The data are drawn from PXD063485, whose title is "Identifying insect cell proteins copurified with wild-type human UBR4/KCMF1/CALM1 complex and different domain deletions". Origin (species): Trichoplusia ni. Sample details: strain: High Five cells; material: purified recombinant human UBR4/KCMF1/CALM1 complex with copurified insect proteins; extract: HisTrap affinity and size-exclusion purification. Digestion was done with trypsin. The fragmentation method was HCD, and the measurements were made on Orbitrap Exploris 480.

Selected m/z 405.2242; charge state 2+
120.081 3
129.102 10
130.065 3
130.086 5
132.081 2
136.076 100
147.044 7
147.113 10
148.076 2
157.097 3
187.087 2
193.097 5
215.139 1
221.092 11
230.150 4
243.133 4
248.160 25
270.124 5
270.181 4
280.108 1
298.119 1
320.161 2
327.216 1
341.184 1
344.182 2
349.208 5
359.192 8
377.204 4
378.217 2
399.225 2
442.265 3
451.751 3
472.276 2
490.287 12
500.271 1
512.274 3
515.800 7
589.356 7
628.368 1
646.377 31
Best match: YGVLETK
How sure: almost certain, 99%
Calculated monoisotopic mass: 808.4331 Da | Backbone bonds with an ion: 6 of 6 | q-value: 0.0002 | Source protein: Nucleoprotein TPR (LOC113495827, A0A7E5VQQ7) | Organism: Trichoplusia ni
Peak assignments:
y(1) 147.11
y(2) 248.16
y(3) 377.20
y(4) 490.29
y(5) 589.36
y(6) 646.38
b(2) 221.09
b(3) 320.16
y(1)-H2O 129.10
y(1)-NH3 130.09
y(2)-H2O 230.15
y(3)-H2O 359.19
y(4)-H2O 472.28
y(6)-H2O 628.37
a(2) 193.10
internal-GV 157.10
internal-LE-CO 215.14
internal-LE 243.13
internal-GVL 270.18
internal-LET 344.18
internal-GVLE 399.23
immonium Y 136.08